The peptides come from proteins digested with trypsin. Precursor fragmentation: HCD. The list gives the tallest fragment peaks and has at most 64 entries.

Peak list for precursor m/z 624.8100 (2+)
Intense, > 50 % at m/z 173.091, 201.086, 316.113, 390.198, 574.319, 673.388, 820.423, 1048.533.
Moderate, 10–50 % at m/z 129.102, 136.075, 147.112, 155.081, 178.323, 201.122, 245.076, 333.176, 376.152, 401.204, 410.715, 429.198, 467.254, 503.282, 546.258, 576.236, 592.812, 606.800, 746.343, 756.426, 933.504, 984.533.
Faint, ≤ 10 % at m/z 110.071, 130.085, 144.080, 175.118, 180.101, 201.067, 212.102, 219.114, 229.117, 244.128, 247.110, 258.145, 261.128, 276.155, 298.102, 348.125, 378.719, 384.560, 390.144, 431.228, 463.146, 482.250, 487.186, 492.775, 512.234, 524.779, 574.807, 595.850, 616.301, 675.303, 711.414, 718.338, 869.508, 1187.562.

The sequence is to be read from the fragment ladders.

The precursor sits at m/z 624.8100 with charge 2+, so the neutral mass is 1247.605 Da.

y ions: C-terminus first, starting mass water plus a proton (19.018):
y1 147.112: +128.094 = K
y2 276.155: +129.043 = E
y3 333.176: +57.021 = G
y4 390.198: +57.022 = G
y5 503.282: +113.084 = L/I
y6 574.319: +71.037 = A
y7 673.388: +99.069 = V
y8 820.423: +147.035 = M(+15.99)
y9 933.504: +113.081 = L/I
y10 1048.533: +115.029 = D
MH+ - last y ion: 200.08 = a gap that fits A + E (order open)

b series, read from the N-terminus, beginning at a proton (1.007):
b2 201.086: +200.079 = a gap that fits A + E (order open)
b3 316.113: +115.027 = D
b4 429.198: +113.085 = L/I
b5 576.236: +147.038 = M(+15.99)
b6 675.303: +99.067 = V
b7 746.343: +71.040 = A

From these steps alone: [200.079]DLM[Oxidation]VALGGEK. Leu and Ile weigh the same, so both are written L.

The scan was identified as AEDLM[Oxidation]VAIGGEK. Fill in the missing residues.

200.079 = AE (calculated 200.080)
Peptide mass: 1247.607 Da (calculated).

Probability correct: 99%
Peak annotations:
129.102	y1-H2O
130.085	y1-NH3
147.112	y1
173.091	a2
201.086	b2
201.122	DL-CO internal
219.114	M[Oxidation]V-CO internal
229.117	DL internal
245.076	ED internal
247.110	M[Oxidation]V internal
258.145	y2-H2O
261.128	LM[Oxidation] internal
276.155	y2
298.102	b3-H2O
316.113	b3
333.176	y3
376.152	DLM[Oxidation] internal
378.719	y8-CH4SO++
390.198	y4
401.204	a4
410.715	y8++
429.198	b4
467.254	y9++
503.282	y5
512.234	b5-CH4SO
574.319	y6
576.236	b5
592.812	precursor-CH4SO++
616.301	precursor-NH3++
673.388	y7
675.303	b6
746.343	b7
756.426	y8-CH4SO
820.423	y8
869.508	y9-CH4SO
933.504	y9
984.533	y10-CH4SO
1048.533	y10